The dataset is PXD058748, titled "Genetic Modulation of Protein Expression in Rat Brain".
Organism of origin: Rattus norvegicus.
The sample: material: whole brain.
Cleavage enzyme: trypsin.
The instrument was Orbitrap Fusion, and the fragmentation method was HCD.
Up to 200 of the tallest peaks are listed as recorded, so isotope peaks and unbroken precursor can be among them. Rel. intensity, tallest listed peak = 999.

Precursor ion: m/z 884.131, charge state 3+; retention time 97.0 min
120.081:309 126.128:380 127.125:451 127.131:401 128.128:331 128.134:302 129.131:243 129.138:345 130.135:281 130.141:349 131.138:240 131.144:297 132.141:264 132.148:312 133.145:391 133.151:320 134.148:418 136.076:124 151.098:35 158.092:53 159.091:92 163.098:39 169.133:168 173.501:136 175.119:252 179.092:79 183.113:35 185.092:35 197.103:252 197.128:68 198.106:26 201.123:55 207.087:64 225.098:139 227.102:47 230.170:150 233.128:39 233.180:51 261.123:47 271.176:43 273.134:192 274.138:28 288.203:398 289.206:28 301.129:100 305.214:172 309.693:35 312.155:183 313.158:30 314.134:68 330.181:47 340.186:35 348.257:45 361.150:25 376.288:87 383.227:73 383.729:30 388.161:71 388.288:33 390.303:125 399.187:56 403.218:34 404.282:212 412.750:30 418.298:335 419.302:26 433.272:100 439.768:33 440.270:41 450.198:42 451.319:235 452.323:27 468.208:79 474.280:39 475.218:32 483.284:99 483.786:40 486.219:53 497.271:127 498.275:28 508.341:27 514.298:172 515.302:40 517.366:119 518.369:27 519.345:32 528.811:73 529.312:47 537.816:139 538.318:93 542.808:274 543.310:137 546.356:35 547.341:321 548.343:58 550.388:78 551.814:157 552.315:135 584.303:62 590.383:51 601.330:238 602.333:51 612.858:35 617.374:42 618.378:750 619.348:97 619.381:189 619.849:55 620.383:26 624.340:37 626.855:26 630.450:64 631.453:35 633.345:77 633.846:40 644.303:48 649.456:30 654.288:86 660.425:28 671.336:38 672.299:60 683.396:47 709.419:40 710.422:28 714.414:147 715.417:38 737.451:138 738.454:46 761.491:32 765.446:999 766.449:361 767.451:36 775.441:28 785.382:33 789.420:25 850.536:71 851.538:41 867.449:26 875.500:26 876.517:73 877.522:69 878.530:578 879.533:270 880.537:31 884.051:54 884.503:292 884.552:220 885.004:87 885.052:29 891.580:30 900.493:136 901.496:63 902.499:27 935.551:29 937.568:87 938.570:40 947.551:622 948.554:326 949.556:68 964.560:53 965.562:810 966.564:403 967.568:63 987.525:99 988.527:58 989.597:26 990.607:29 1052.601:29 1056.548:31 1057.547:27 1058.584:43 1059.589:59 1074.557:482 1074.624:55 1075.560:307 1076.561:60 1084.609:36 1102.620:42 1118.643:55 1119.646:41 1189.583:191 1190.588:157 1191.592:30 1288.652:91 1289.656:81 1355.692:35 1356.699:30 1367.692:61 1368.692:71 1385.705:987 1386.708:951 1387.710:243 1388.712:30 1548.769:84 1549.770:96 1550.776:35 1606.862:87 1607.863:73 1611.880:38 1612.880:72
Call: [TMTpro]-IEAFLSHYPVDSSWISPELR (confidence 99%)
Modified residues: a TMTpro tag on the N-terminus | Monoisotopic mass: 2649.3763 Da | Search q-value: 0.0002 | Taxon: Rattus norvegicus | Stretches of unproven order: P17-E18
Interpreted peaks: 765.446 [b4]; 1385.705 [y12]; 1386.708 [y12 isotope]; 965.562 [b6]; 618.378 [b3]; 947.551 [b6-H2O]; 878.530 [b5]; 1074.557 [y9]; 127.125 [reporter]; 134.148 [reporter]; 966.564 [b6 isotope]; 127.131 [reporter]; 288.203 [y2]; 133.145 [reporter]; 126.128 [reporter]; 766.449 [b4 isotope]; 130.141 [reporter]; 129.138 [reporter]; 418.298 [b1]; 128.128 [reporter]; 948.554 [b6-H2O isotope]; 547.341 [b2]; 133.151 [reporter]; 132.148 [reporter]; 120.081 [Imm-F]; 1075.560 [y9 isotope]; 128.134 [reporter]; 131.144 [reporter]; 130.135 [reporter]; 542.808 [b7-H2O++]; 879.533 [b5 isotope]; 132.141 [reporter]; 197.103 [internal-SH-CO]; 175.119 [y1]; 129.131 [reporter]; 1387.710 [y12 2nd isotope]; 131.138 [reporter]; 601.330 [y5]; 273.134 [internal-HY-CO]; 1189.583 [y10]; 619.381 [b3 isotope]; 312.155 [internal-PVD]; 514.298 [y4]; 305.214 [cleaved tag]; 169.133 [internal-PV-CO]; 1190.588 [y10 isotope]; 551.814 [b7++]; 714.414 [y6]; 225.098 [internal-SH]; 737.451 [a4]; 543.310 [b7-H2O++ isotope]; 900.493 [y7]; 552.315 [b7++ isotope]; 497.271 [y4-NH3]; 390.303 [a1]; 136.076 [Imm-Y]; 301.129 [internal-HY]; 987.525 [y8]; 1549.770 [y13 isotope]; 159.091 [Imm-W]; 1288.652 [y11]; 937.568 [a6]; 1548.769 [y13]; 1289.656 [y11 isotope]; 633.345 [b8++]; 850.536 [a5]; 1368.692 [y12-H2O isotope]; 388.161 [internal-SHY]; 197.128 [internal-PV]; 949.556 [b6-H2O 2nd isotope]; 314.134 [internal-SPE]; 207.087 [internal-SH-H2O]; 967.568 [b6 2nd isotope]; 901.496 [y7 isotope]; 584.303 [y5-NH3]; 1367.692 [y12-H2O]; 672.299 [internal-PVDSSW]; 1076.561 [y9 2nd isotope]; 548.343 [b2 isotope]; 988.527 [y8 isotope]; 399.187 [internal-PVDS]; 201.123 [internal-LS]; 1074.624 [a7]; 486.219 [internal-PVDSS]; 158.092 [y1-NH3]; 602.333 [y5 isotope]; 590.383 [a3]; 261.123 [internal-YP]; 227.102 [internal-PE]; 738.454 [a4 isotope]; 271.176 [y2-NH3]; 1102.620 [b7]; 851.538 [a5 isotope]; 515.302 [y4 isotope]; 633.846 [b8++ isotope]; 938.570 [a6 isotope]; 233.128 [internal-YP-CO]; 715.417 [y6 isotope]; 624.340 [b8-H2O++]; 767.451 [b4 2nd isotope]; 1084.609 [b7-H2O]; 185.092 [internal-SP]; 1550.776 [y13 2nd isotope]; 340.186 [internal-PEL]; 183.113 [internal-LS-H2O]; 475.218 [internal-YPVD]; 519.345 [a2]; 1056.548 [y9-H2O]; 880.537 [b5 2nd isotope]; 1191.592 [y10 2nd isotope]; 1388.712 [y12 3rd isotope]; 313.158 [internal-PVD isotope]; 289.206 [y2 isotope]; 498.275 [y4-NH3 isotope]; 274.138 [internal-HY-CO isotope]; 902.499 [y7 2nd isotope]; 1057.547 [y9-H2O isotope]; 198.106 [internal-SH-CO isotope]; 620.383 [b3 2nd isotope]; 419.302 [b1 isotope]; 361.150 [internal-SSW]